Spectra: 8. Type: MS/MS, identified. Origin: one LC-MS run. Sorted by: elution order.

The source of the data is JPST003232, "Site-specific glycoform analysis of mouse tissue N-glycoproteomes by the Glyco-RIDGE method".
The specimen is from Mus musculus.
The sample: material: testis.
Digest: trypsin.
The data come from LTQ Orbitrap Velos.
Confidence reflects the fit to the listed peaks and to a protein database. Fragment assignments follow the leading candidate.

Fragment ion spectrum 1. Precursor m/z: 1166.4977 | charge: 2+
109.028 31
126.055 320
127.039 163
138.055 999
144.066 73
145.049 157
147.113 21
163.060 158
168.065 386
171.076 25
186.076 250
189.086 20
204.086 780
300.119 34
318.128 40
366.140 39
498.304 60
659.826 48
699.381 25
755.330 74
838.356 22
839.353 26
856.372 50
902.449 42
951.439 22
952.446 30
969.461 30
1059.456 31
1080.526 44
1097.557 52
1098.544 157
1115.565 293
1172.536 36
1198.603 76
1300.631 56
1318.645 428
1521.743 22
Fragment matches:
- y1 +K, 147.113
- y4 +HTL, 498.304
- y6 +SN, 699.381
- b2 +ST, 189.086
- b3 +E, 318.128
- b7, 755.330
- b8 +T, 856.372
- b9 +L, 969.461
- b2-H2O, 171.076
- b3-H2O, 300.119
- b8-NH3, 839.353
- ox HexNAc fragment, 138.055
- ox HexNAc fragment, 144.066
- ox HexNAc-2H2O, 168.065
- ox HexNAc-H2O, 186.076
- ox HexNAc, 204.086
- ox HexHexNAc, 366.140
- Y1++, 659.826
- Y0, 1115.565
- Y1, 1318.645
Leading candidate: STEVSN[+1216.4229]HTLK
Estimated probability: 90%
Matched intensity: 72%
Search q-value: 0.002

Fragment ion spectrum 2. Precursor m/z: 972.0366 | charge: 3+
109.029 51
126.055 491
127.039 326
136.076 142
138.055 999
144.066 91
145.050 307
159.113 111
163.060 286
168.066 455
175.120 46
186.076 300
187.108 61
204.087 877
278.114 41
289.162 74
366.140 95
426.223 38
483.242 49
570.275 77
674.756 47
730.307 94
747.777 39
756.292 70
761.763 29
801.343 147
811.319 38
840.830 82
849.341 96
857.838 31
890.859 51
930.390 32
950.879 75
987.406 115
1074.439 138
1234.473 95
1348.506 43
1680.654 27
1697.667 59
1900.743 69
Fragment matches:
- y1 +R, 175.120
- y2 +N, 289.162
- y3 +H, 426.223
- y4 +G, 483.242
- y5 +S, 570.275
- y6 +C[+57.0215], 730.307
- y7 +A, 801.343
- y8 +E, 930.390
- y9 +G, 987.406
- y10 +S, 1074.439
- y11 +C[+57.0215], 1234.473
- y12 +N, 1348.506
- y12++, 674.756
- y13++ +Y, 756.292
- b2 +SV, 187.108
- y13-NH3++, 747.777
- a2, 159.113
- ox HexNAc fragment, 138.055
- ox HexNAc fragment, 144.066
- ox HexNAc-2H2O, 168.066
- ox HexNAc-H2O, 186.076
- ox HexNAc, 204.087
- ox HexHexNAc, 366.140
- Y0++, 849.341
- Y1++, 950.879
- Y0, 1697.667
- Y1, 1900.743
- internal YN, 278.114
- Y immonium, 136.076
Leading candidate: SVYN[+1216.4229]C[+57.0215]SGEAC[+57.0215]SGHNR
Estimated probability: 90%
Matched intensity: 73%
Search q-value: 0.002

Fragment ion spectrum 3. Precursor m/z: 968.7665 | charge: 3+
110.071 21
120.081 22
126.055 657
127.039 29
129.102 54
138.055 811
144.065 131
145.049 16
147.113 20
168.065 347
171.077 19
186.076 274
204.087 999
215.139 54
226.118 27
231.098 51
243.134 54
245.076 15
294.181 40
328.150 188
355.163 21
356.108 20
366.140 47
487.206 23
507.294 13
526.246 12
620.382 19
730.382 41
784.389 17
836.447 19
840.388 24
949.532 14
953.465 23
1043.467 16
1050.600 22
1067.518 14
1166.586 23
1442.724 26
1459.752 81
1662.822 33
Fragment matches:
- y1 +K, 147.113
- y2 +F, 294.181
- y4 +NV, 507.294
- y5 +I, 620.382
- y7 +TD, 836.447
- y8 +L, 949.532
- y9 +T, 1050.600
- b8, 840.388
- b9 +I, 953.465
- b10 +N, 1067.518
- b11 +V, 1166.586
- y1-H2O, 129.102
- ox HexNAc fragment, 138.055
- ox HexNAc fragment, 144.065
- ox HexNAc-2H2O, 168.065
- ox HexNAc-H2O, 186.076
- ox HexNAc, 204.087
- ox HexHexNAc, 366.140
- Y0++, 730.382
- Y0, 1459.752
- Y1, 1662.822
- internal TL, 215.139
- H immonium, 110.071
- F immonium, 120.081
Leading candidate: NGTHTLTDINVFK with an N-glycan of about 1445 Da, composition not settled
Estimated probability: 90%

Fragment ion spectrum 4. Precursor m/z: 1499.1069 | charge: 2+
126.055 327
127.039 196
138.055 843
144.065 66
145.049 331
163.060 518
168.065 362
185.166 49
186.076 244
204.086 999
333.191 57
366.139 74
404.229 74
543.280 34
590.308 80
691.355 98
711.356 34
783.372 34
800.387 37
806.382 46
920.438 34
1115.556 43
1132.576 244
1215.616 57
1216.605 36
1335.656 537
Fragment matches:
- y2 +WK, 333.191
- y3 +A, 404.229
- y4 +W, 590.308
- y5 +T, 691.355
- y6 +D, 806.382
- b5, 543.280
- b7 +WA, 800.387
- b7-NH3, 783.372
- a2, 185.166
- ox HexNAc fragment, 138.055
- ox HexNAc fragment, 144.065
- ox HexNAc-2H2O, 168.065
- ox HexNAc-H2O, 186.076
- ox HexNAc, 204.086
- ox HexHexNAc, 366.139
- Y0, 1132.576
- Y1, 1335.656
Leading candidate: VIN[+1864.6342]DTWAWK
Estimated probability: 90%
Matched intensity: 71%
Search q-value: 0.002

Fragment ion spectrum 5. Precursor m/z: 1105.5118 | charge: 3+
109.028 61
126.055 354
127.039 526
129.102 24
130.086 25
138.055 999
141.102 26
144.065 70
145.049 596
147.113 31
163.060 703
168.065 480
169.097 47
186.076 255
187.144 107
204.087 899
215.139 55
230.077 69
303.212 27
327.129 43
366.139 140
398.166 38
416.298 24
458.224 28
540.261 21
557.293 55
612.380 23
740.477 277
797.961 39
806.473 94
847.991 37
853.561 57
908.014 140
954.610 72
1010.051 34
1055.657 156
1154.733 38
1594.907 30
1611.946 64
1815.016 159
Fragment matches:
- y1 +K, 147.113
- y2 +R, 303.212
- y3 +L, 416.298
- y6 +PNI, 740.477
- y7 +L, 853.561
- y8 +T, 954.610
- y9 +T, 1055.657
- y10 +V, 1154.733
- b2 +TL, 215.139
- b4 +EN, 458.224
- b5 +V, 557.293
- y1-H2O, 129.102
- y1-NH3, 130.086
- b5-NH3, 540.261
- a2, 187.144
- ox HexNAc fragment, 138.055
- ox HexNAc fragment, 144.065
- ox HexNAc-2H2O, 168.065
- ox HexNAc-H2O, 186.076
- ox HexNAc, 204.087
- ox HexHexNAc, 366.139
- Y0++, 806.473
- Y1++, 908.014
- Y0, 1611.946
- Y1, 1815.016
Leading candidate: TLEN[+1702.5813]VTTLPNILRK
Estimated probability: 90%
Matched intensity: 62%
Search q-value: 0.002

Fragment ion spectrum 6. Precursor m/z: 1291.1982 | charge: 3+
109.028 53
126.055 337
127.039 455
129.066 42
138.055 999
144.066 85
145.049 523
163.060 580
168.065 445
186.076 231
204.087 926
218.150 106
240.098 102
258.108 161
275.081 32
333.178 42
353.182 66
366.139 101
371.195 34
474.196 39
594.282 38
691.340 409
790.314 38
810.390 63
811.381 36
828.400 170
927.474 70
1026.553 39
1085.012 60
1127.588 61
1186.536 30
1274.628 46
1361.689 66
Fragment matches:
- y2 +AK, 218.150
- y3 +D, 333.178
- y5 +NF, 594.282
- y6 +P, 691.340
- y7 +H, 828.400
- y8 +V, 927.474
- y9 +V, 1026.553
- y10 +T, 1127.588
- y12 +SF, 1361.689
- b2 +EQ, 258.108
- b3 +I, 371.195
- y7-H2O, 810.390
- y7-NH3, 811.381
- b2-H2O, 240.098
- b3-H2O, 353.182
- b6-H2O, 790.314
- ox HexNAc fragment, 138.055
- ox HexNAc fragment, 144.066
- ox HexNAc-2H2O, 168.065
- ox HexNAc-H2O, 186.076
- ox HexNAc, 204.087
- ox HexHexNAc, 366.139
- Y0++, 1085.012
- Y1++, 1186.536
- internal C[+57.0215]N, 275.081
- internal PNFD, 474.196
Leading candidate: EQIC[+57.0215]N[+1702.5813]YSFTVVHPNFDAK
Estimated probability: 90%
Matched intensity: 69%
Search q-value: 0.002

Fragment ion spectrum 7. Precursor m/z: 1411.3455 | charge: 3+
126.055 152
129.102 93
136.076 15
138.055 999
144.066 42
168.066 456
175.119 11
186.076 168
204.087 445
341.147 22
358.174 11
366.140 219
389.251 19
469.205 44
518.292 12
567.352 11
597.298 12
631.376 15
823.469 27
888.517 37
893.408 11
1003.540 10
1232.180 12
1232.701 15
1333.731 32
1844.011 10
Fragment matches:
- y1 +R, 175.119
- y3 +IT, 389.251
- y4 +E, 518.292
- y5 +L, 631.376
- y8 +SAV, 888.517
- y9 +D, 1003.540
- b5, 567.352
- b7 +QQ, 823.469
- ox HexNAc fragment, 138.055
- ox HexNAc fragment, 144.066
- ox HexNAc-2H2O, 168.066
- ox HexNAc-H2O, 186.076
- ox HexNAc, 204.087
- ox HexHexNAc, 366.140
- Y0++, 1232.180
- Y1++, 1333.731
- internal PDQ, 341.147
- internal PDQQ, 469.205
Leading candidate: LLKPDQQPVILTNDSAVLEITR carrying about 1769 Da of N-glycan of unsettled composition
Estimated probability: 90%

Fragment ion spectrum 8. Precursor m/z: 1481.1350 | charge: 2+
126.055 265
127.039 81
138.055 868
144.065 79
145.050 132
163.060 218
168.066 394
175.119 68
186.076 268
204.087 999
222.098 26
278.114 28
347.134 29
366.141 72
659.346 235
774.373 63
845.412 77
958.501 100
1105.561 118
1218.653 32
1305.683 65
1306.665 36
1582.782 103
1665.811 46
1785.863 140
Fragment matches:
- y1 +R, 175.119
- y5, 659.346
- y6 +D, 774.373
- y7 +A, 845.412
- y8 +L, 958.501
- y9 +F, 1105.561
- y10 +I, 1218.653
- y11 +S, 1305.683
- b2 +NY, 278.114
- b3-H2O, 347.134
- ox HexNAc fragment, 138.055
- ox HexNAc fragment, 144.065
- ox HexNAc-2H2O, 168.066
- ox HexNAc-H2O, 186.076
- ox HexNAc, 204.087
- ox HexHexNAc, 366.141
- Y0, 1582.782
- Y1, 1785.863
Leading candidate: N[+1378.4757]YSIFLADINQER
Estimated probability: 90%
Matched intensity: 82%
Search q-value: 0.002